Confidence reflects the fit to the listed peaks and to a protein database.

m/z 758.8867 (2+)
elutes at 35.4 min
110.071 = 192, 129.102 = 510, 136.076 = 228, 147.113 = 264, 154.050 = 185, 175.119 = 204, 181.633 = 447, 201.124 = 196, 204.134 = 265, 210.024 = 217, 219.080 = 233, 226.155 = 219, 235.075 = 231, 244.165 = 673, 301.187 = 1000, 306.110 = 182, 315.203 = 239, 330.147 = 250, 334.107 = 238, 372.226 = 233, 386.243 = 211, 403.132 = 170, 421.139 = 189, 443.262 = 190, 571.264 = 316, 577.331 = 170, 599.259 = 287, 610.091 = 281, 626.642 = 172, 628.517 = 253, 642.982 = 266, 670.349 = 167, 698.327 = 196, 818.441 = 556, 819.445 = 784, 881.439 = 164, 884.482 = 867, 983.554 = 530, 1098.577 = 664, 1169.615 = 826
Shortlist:
  ISM[Oxidation]ADVD[Carbamidomethyl]LNVAAPK [65%]
Observed mass: 1515.759 Da
Fragment assignments: 129.102 [y1-H2O], 147.113 [y1], 201.124 [b2], 226.155 [y2-H2O], 244.165 [y2], 306.110 [internal-SM[Oxidation]A], 315.203 [y3], 330.147 [b3-H2O], 334.107 [internal-M[Oxidation]AD], 386.243 [y4], 421.139 [internal-SM[Oxidation]AD], 884.482 [y8], 983.554 [y9], 1098.577 [y10], 1169.615 [y11]

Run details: The sample originates from Mus musculus. Conditions of this sample: material: keratinocytes; genotype: Cre-inducible TurboID-MAP3K1 transgenic. Protease used: trypsin. Instrument = Orbitrap Eclipse; fragmentation = HCD.